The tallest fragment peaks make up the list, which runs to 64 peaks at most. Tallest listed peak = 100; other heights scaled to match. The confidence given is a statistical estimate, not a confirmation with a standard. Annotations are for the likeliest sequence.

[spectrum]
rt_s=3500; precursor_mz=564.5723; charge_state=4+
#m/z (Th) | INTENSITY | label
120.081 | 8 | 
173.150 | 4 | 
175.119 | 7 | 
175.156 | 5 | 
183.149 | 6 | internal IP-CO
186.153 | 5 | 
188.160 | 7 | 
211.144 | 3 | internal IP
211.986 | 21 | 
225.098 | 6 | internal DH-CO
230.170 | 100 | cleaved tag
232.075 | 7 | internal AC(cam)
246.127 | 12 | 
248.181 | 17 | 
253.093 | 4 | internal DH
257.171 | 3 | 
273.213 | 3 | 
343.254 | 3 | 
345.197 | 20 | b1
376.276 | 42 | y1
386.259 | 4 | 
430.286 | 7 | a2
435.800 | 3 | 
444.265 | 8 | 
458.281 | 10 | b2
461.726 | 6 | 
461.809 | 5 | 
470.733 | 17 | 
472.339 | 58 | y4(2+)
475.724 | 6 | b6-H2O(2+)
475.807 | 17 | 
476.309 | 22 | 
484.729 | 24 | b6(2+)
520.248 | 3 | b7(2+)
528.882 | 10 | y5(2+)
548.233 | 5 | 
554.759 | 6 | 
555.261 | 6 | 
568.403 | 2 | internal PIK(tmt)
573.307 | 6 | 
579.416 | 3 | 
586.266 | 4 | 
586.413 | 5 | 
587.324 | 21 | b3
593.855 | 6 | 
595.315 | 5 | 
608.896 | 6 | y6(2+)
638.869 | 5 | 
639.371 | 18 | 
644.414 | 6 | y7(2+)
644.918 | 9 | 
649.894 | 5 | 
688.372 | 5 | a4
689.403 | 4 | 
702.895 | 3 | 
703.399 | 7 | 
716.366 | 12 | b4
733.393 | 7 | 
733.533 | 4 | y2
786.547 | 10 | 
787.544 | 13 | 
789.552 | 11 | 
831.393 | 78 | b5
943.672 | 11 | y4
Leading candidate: (tmt)-DLEEDHAC(cam)IPIK(tmt)K(tmt)
Assignment confidence: 0.99
Formula: C91[13C]12H170N21[15N]3O29S
Calculated mass: 2254.2600 Da
Error: +0.0 ppm
Share of listed intensity explained: 59%
From protein: Elongation factor 2 (Eef2, P58252)
Neutral mass: 2254.260 Da
Order taken from the database: P10-I11

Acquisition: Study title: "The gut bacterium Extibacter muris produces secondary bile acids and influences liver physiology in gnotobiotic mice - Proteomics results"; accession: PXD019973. Sample source (organism): Mus musculus. The sample: material: liver. Protein digestion was performed with trypsin. The instrument was Q Exactive HF.